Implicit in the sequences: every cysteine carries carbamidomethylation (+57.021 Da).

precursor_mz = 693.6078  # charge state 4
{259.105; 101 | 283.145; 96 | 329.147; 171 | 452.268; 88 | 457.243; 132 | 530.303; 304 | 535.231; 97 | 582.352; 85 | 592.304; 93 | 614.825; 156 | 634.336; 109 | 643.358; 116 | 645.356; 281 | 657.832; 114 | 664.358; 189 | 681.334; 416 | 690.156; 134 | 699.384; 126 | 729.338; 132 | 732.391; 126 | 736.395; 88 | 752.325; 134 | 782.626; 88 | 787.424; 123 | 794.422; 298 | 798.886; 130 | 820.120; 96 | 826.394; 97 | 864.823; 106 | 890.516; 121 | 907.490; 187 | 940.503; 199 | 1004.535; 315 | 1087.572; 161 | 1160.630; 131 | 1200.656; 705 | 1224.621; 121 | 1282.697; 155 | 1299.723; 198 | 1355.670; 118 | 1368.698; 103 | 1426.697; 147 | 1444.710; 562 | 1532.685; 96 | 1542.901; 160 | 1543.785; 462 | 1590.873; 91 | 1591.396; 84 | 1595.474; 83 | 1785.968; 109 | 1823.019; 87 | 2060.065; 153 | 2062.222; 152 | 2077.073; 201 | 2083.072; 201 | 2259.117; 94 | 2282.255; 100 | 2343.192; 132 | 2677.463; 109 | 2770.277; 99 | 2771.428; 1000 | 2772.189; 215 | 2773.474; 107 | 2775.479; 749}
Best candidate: [Gln->pyro-Glu]-QLPAHKFYFLVGYSETLLSHFYK - good
Mods: cyclisation to pyroglutamate on the N-terminus; Error: -5.0 ppm; Intensity explained: 33%; Protein: Small ribosomal subunit protein uS3m (Mrps24, Q9CQV5); Protein's organism: Mus musculus; Observed mass: 2770.402 Da; Residues the ladder does not order: Q1-L10, G12-Y13, S14-T16, S19-H20, F21-K23
Explained peaks: {"457.243": "y3", "535.231": "int SHFY", "614.825": "b10 2+", "664.358": "b11 2+", "681.334": "y5", "787.424": "b7-H2O", "794.422": "y6", "907.490": "y7", "1224.621": "y10", "1426.697": "y12-H2O", "1444.710": "y12", "1543.785": "y13", "2771.428": "precursor"}

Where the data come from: The sample was obtained from Mus musculus. Proteins were subjected to digestion with trypsin. Mass spectrometer: timsTOF Pro. Fragment m/z values are singly charged equivalents where a charge could be assigned, and as recorded otherwise.